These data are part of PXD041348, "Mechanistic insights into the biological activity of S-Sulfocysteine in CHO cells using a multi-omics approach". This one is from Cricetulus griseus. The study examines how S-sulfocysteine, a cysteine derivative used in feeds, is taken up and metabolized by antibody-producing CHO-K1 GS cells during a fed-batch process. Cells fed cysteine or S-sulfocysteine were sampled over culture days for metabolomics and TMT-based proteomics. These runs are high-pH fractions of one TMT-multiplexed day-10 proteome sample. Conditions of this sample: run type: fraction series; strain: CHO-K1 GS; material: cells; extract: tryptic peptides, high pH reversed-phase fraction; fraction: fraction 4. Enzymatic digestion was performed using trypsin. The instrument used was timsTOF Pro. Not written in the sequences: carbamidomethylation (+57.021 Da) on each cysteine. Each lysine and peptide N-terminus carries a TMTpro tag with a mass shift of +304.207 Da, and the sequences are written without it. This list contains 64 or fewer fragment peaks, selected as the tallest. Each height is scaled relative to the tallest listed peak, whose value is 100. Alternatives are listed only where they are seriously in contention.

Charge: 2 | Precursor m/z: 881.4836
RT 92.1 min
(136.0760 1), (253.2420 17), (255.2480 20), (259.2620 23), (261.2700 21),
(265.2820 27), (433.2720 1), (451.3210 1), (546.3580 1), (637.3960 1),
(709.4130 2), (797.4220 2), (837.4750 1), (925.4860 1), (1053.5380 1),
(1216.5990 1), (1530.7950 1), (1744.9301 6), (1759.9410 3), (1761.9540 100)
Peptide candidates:
1. QIYQQCWK (confidence 0.90)
Precursor mass error: -0.1 ppm | Explained intensity: 49% | Bond coverage: 7 of 7 | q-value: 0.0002 | Neutral mass: 1760.953 Da
Assignments: 136.0760 is imm Y; 433.2720 is b1; 451.3210 is y1; 546.3580 is b2; 637.3960 is y2; 709.4130 is b3; 797.4220 is y3; 837.4750 is b4; 925.4860 is y4; 1053.5380 is y5; 1216.5990 is y6; 1761.9540 is prec